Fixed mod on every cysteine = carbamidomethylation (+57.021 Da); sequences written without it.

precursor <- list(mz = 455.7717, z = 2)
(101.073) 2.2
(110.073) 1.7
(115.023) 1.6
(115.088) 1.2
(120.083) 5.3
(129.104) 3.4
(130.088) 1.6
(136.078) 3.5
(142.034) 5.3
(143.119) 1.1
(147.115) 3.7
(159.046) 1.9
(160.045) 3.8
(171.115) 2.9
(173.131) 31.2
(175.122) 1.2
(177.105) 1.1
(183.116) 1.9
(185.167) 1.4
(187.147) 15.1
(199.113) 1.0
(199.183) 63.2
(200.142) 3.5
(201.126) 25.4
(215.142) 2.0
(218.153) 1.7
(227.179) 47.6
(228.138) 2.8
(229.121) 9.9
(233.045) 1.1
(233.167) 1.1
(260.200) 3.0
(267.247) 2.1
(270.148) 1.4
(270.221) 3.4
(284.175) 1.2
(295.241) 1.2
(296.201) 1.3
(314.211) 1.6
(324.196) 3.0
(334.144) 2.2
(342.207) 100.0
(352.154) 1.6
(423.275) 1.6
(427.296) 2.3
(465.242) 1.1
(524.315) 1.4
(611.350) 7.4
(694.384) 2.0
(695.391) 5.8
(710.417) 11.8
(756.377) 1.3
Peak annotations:
129.104 → y1-H2O
130.088 → y1-NH3
136.078 → imm(Y)
147.115 → y1
173.131 → a2
183.116 → b2-H2O
201.126 → b2
260.200 → y2
334.144 → int. STY-H2O
352.154 → int. STY
465.242 → int. STYL
524.315 → y4
611.350 → y5
710.417 → y6
First choice: SLVSTYLK
ID confidence: secure, 99%
Formula: C42H71N9O13
Bond coverage: 5 of 7
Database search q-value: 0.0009
From protein: Dephospho-CoA kinase (coaE, A0A1D2K8R8)
Organism: Brochothrix thermosphacta
Order not shown by the fragments: S1-L2, T5-Y6

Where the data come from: The sample: material: bacterial cells; medium: meat simulation medium; time: exponential growth phase. Cleavage enzyme: trypsin. Setup: Q Exactive HF-X, HCD.